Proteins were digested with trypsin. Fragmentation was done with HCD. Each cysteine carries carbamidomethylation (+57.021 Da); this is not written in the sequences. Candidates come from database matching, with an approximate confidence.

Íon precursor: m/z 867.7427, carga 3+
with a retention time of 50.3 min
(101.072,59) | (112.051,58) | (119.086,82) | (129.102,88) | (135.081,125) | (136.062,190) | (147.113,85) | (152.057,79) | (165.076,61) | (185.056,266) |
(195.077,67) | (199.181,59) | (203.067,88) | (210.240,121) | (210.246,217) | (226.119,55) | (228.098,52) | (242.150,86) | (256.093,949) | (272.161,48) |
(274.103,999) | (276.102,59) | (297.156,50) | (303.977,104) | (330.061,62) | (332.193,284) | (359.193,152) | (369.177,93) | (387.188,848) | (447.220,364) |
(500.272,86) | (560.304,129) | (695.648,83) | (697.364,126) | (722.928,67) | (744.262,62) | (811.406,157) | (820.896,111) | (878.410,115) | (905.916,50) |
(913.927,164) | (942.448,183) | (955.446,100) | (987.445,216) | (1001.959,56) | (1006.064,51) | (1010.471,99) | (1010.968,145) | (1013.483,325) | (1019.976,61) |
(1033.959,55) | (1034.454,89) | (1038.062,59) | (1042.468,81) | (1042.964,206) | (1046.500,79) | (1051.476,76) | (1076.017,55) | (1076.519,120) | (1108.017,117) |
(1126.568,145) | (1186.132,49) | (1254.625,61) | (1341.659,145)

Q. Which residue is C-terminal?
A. Lysine, K.

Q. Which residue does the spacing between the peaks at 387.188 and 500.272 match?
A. The gap comes to 113.084. The residue that fits is leucine or isoleucine (L/I), residue mass 113.084.

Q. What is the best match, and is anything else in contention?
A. DSALIQM[+15.9949]ADGNQSQLAMNHLN[+0.9840]GQK
Confidence: 99%
Other candidates: none

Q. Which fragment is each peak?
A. [(101.072, "imm(Q)"), (129.102, "y1-H2O"), (147.113, "y1"), (185.056, "b2-H2O"), (203.067, "b2"), (242.150, "int. IQ"), (256.093, "b3-H2O"), (272.161, "int. SAL"), (274.103, "b3"), (276.102, "int. QM[+15.9949]"), (332.193, "y3"), (359.193, "a4"), (369.177, "b4-H2O"), (387.188, "b4"), (447.220, "y4"), (500.272, "b5"), (560.304, "y5"), (697.364, "y6"), (811.406, "y7"), (820.896, "y15²⁺"), (878.410, "y16²⁺"), (913.927, "y17²⁺"), (942.448, "y8"), (955.446, "y18-CH4SO²⁺"), (987.445, "y18²⁺"), (1013.483, "y9"), (1042.468, "y19-H2O²⁺"), (1042.964, "y19-NH3²⁺"), (1051.476, "y19²⁺"), (1076.017, "y20-CH4SO²⁺"), (1076.519, "y20-CH4SO²⁺ 13C"), (1108.017, "y20²⁺"), (1126.568, "y10"), (1254.625, "y11"), (1341.659, "y12")]

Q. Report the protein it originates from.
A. Polypyrimidine tract-binding protein 2 (Ptbp2, Q91Z31), residues 376 to 399.

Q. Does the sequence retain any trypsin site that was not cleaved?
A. The peptide contains none.